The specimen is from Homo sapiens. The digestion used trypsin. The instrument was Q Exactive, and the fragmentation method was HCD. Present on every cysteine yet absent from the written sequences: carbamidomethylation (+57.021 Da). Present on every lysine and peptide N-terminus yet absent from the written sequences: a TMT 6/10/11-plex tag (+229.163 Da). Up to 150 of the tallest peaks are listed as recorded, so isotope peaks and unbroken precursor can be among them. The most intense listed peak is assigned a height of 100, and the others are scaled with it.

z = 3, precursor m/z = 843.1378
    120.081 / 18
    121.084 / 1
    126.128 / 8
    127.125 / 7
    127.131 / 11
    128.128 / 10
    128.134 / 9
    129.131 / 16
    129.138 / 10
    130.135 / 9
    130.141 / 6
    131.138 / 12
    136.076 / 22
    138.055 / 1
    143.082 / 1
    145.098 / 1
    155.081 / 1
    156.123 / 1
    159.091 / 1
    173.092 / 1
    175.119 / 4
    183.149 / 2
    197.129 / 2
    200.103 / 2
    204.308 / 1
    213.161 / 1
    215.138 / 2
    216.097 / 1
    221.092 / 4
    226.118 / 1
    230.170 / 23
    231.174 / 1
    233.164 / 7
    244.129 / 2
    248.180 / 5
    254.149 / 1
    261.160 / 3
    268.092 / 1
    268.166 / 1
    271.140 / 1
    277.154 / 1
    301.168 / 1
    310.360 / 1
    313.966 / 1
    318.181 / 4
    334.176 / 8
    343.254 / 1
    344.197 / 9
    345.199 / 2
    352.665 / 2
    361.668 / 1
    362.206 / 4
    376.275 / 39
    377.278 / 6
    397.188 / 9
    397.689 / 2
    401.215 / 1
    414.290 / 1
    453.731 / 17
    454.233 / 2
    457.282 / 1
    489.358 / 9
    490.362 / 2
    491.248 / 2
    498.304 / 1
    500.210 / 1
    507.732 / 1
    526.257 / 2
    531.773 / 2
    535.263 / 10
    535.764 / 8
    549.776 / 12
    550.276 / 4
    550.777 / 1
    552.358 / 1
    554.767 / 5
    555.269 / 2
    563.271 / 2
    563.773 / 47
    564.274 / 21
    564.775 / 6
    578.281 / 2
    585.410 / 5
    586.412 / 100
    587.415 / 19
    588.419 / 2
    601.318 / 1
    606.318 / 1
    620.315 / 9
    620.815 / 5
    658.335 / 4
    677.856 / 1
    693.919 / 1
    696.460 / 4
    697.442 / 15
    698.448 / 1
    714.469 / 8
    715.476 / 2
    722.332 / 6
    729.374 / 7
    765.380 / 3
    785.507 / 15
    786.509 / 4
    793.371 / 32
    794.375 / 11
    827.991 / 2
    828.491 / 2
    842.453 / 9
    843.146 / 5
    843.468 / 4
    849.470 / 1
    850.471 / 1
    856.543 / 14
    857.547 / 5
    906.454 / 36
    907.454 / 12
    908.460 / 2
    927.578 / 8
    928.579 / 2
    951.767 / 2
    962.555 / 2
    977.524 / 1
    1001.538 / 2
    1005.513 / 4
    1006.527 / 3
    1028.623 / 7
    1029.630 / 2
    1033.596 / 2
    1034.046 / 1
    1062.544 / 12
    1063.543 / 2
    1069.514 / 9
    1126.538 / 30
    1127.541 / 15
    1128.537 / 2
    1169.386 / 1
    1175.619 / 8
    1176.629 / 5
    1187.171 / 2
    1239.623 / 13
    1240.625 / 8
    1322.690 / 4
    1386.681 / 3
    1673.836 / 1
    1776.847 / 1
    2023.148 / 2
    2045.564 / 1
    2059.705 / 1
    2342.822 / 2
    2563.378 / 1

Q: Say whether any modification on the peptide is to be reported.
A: Yes. To be listed: oxidation on M1.

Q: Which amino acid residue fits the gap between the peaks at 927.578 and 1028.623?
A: Between the peaks lies a gap of 101.045, matching threonine (T), for which the residue mass is 101.048.

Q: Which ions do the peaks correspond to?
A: 586.41 [y3+], 376.28 [y1+], 906.45 [b8+], 793.37 [b7+], 1126.54 [b10+], 230.17 [cleaved tag], 136.08 [imm. Y], 587.42 [y3+ M+1], 120.08 [imm. F], 129.13 [tag reporter], 697.44 [y4-NH3+], 1127.54 [b10+ M+1], 785.51 [y5+], 856.54 [y6+], 1239.62 [b11+], 131.14 [tag reporter], 1062.54 [b10-CH4SO+], 907.45 [b8+ M+1], 127.13 [tag reporter], 794.38 [b7+ M+1], 128.13 [tag reporter], 129.14 [tag reporter], 128.13 [tag reporter], 842.45 [b8-CH4SO+], 489.36 [y2+], 1069.51 [b9+], 344.20 [internal FLT-H2O], 130.14 [tag reporter], 927.58 [y7+], 1240.63 [b11+ M+1], 1175.62 [b11-CH4SO+], 126.13 [tag reporter], 714.47 [y4+], 334.18 [internal LYG], 1028.62 [y8+], 729.37 [b7-CH4SO+], 127.13 [tag reporter], 233.16 [internal LF-CO], 130.14 [tag reporter], 722.33 [b6+], 377.28 [y1+ M+1], 1176.63 [b11-CH4SO+ M+1], 857.55 [y6+ M+1], 1005.51 [b9-CH4SO+], 696.46 [y4-H2O+], 318.18 [internal GLF], 1322.69 [b12-CH4SO+], 362.21 [internal FLT], 221.09 [internal YG], 658.34 [b6-CH4SO+], 786.51 [y5+ M+1], 261.16 [internal LF], 1386.68 [b12+], 765.38 [a7+], 1063.54 [b10-CH4SO+ M+1], 200.10 [internal AQ], 1029.63 [y8+ M+1], 578.28 [b4+], 1128.54 [b10+ M+2], 491.25 [b3+], 197.13 [internal LT-H2O], 215.14 [internal LT], 715.48 [y4+ M+1], 908.46 [b8+ M+2], 345.20 [internal FLT-H2O M+1], 588.42 [y3+ M+2], 244.13 [internal TAA], 490.36 [y2+ M+1], 928.58 [y7+ M+1], 698.45 [y4-NH3+ M+1], 226.12 [internal QP], 143.08 [internal AA], 173.09 [internal TA], 155.08 [internal TA-H2O], 277.15 [internal LY], 271.14 [internal AAQ], 121.08 [imm. F M+1], 231.17 [cleaved tag M+1], 216.10 [internal SGA], 145.10 [internal TA-CO]

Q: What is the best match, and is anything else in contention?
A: M[Oxidation]GGSSGALYGLFLTAAAQPLK (prob. 99%)

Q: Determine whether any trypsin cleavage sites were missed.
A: No site was missed.

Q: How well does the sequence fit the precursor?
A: The computed m/z is 843.1380; the error is therefore -0.2 ppm.